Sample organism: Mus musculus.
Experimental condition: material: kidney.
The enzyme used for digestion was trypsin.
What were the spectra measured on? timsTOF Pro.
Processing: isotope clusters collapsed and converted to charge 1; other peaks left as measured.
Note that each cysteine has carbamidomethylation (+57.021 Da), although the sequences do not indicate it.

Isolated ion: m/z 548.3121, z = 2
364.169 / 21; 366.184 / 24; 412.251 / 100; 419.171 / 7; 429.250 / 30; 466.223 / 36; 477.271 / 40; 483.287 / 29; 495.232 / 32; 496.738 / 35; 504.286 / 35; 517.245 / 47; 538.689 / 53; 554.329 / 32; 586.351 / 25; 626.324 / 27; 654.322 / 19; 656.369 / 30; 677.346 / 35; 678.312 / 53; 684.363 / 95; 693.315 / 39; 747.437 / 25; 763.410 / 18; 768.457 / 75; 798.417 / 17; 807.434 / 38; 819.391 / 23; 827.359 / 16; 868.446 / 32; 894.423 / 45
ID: AAGQK(hib)AAPPAK, fairly confident, 90%
Modifications: hydroxyisobutyrylation on K5 | Molecular formula: C48H82N14O15 | Explained intensity: 37% | Backbone bonds with an ion: 5 of 10 | Residues whose order the peaks leave open: G3-Q4, P8-K11
Interpreted peaks: y4 at 412.251, b7 at 684.363, y7 at 768.457, y9++ at 477.271, y6 at 554.329, a7 at 656.369, y5 at 483.287, b8-H2O at 763.410